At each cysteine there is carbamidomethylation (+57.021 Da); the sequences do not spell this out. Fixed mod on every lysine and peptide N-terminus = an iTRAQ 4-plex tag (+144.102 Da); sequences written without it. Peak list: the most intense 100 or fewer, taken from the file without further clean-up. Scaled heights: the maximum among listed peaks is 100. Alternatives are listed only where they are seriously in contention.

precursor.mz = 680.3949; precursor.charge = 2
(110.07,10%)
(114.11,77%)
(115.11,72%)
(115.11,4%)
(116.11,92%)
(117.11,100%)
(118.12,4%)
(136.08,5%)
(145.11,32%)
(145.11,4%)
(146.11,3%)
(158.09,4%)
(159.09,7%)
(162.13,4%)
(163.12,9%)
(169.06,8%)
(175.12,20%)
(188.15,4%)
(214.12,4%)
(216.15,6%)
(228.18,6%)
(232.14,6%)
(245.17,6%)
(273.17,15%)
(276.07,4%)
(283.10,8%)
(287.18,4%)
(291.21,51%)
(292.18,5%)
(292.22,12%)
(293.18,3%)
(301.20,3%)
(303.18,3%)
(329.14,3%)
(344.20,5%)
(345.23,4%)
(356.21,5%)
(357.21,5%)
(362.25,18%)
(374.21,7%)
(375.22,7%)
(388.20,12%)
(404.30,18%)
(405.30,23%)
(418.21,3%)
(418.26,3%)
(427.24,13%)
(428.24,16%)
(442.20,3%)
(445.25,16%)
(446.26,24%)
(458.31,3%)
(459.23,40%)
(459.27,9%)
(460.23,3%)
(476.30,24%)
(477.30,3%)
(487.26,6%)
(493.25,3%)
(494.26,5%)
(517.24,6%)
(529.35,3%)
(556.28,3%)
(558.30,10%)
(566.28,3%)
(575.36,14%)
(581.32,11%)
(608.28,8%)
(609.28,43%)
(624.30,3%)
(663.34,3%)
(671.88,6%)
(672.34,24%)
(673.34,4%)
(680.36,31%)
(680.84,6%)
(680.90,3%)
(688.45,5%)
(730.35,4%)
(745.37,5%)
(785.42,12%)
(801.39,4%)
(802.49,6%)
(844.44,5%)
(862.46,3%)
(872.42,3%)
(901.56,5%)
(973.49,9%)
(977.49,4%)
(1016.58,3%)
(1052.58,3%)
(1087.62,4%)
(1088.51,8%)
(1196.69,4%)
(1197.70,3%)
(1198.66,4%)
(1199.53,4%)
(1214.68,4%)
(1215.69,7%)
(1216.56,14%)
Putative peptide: QADVNLVNAK (confidence 0.99)
PTMs: only the fixed ones | Theoretical neutral mass: 1358.7761 Da | Share of listed intensity explained: 57% | Bonds covered: 9 of 9 | Precursor neutral mass: 1358.775 Da
Assigned peaks: y1 (291.21), y2 (362.25), y3 (476.30), y4 (575.36), y5 (688.45), y6 (802.49), y7 (901.56), y8 (1016.58), y9 (1087.62), b1 (273.17), b2 (344.20), b3 (459.23), b4 (558.30), b5 (672.34), b6 (785.42), y2-NH3 (345.23), y3-NH3 (459.27), b3-NH3 (442.20), a1 (245.17), p-NH3^2+ (671.88), internal DVN (329.14), intact tag (145.11), reporter ion (114.11), reporter ion (115.11), reporter ion (115.11), reporter ion (116.11), reporter ion (117.11), reporter ion isotope (118.12), intact tag isotope (146.11), y1 isotope (292.22), b3 isotope (460.23), y3 isotope (477.30), b5 isotope (673.34)

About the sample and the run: The sample originates from Mus musculus. Conditions of this sample: material: sperm; itraq mix: Cmtm4 knockout and wild type. Digestion protease: trypsin. Run on Q Exactive.